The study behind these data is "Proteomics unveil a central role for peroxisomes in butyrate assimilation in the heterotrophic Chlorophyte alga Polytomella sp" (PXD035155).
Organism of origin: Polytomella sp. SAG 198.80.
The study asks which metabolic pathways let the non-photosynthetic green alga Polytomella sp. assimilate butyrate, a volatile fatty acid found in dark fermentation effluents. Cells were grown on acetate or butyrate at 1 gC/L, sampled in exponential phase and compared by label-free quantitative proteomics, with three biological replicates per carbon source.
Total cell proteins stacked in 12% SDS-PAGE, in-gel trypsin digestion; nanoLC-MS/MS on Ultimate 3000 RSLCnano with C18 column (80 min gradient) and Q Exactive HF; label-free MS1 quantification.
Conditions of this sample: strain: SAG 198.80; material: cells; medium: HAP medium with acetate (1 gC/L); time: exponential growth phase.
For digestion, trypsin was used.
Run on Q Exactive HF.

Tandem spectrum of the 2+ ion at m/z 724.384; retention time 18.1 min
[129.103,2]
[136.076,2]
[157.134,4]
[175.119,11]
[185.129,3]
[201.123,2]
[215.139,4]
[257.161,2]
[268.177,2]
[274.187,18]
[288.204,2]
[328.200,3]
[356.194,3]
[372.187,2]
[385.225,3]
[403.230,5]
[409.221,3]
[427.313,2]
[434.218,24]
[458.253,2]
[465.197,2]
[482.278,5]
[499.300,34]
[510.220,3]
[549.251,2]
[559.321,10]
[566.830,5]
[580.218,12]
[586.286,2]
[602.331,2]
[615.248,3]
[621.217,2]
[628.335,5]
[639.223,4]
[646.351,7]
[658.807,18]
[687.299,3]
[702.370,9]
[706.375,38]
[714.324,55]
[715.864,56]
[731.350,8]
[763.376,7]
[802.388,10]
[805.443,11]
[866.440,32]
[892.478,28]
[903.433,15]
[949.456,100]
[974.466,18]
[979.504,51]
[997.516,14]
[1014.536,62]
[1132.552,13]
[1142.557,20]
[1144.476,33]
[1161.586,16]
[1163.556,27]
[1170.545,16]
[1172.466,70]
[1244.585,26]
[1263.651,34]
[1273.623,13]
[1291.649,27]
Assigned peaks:
949.456 → y7
1014.536 → b8
715.864 → precursor-NH3++
499.300 → b4
1163.556 → y9
1291.649 → y10
434.218 → y3
997.516 → b8-NH3
175.119 → y1
763.376 → y6
482.278 → b4-NH3
549.251 → y4
268.177 → b2-NH3
First choice: RKVDWLTDQMR
Conf.: 0.99
Explained intensity: 36%; Cleavages seen: 7 of 10; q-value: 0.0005; Source protein: RNA helicase (PPAR00522_LOCUS20516, A0A7S0VIB7); Residues: 299-309; Order taken from the database: V3-D4, L6-T7, Q9-M10
Probable co-eluting peptide: LAESAATASGEPWR, charge 2, m/z 723.36; its peaks: b2 185.129, y3 458.253, y6 731.350, y7 802.388, y8 903.433, y9 974.466